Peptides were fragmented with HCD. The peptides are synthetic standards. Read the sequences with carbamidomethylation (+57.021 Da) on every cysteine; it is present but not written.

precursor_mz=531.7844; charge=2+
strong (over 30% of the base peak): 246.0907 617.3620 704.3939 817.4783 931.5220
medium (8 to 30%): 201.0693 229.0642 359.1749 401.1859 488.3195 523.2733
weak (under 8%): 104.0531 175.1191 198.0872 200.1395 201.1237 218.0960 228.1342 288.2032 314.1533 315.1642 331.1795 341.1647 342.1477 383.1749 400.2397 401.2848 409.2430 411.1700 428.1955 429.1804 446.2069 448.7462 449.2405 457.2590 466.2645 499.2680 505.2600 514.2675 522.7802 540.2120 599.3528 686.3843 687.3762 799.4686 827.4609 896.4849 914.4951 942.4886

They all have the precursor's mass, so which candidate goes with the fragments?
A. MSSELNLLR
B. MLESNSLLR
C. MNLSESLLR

MNLSESLLR, choice C. Match counts for b and y ions: 5 for A, 6 for B and 13 for C.

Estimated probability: 99%
Annotation: y6 = 704.3939 | b2 = 246.0907 | y7 = 817.4783 | y5 = 617.3620 | y8 = 931.5220 | y4 = 488.3195 | b3 = 359.1749 | b2-NH3 = 229.0642 | parent-NH3²⁺ = 523.2733 | b4-NH3 = 429.1804 | y8-NH3 = 914.4951 | y1 = 175.1191 | internal NL-CO = 200.1395 | parent-H2O²⁺ = 522.7802 | a2 = 218.0960 | y2 = 288.2032 | internal NL = 228.1342 | y3 = 401.2848 | y6-H2O = 686.3843 | y7²⁺ = 409.2430 | b4 = 446.2069 | Imm-M = 104.0531 | b3-NH3 = 342.1477 | y8²⁺ = 466.2645 | y5-H2O = 599.3528 | y7-H2O = 799.4686 | internal LS = 201.1237 | y8-H2O²⁺ = 457.2590 | b4-H2O = 428.1955 | a3 = 331.1795 | y7-H2O²⁺ = 400.2397 | b3-H2O = 341.1647 | internal NLS = 315.1642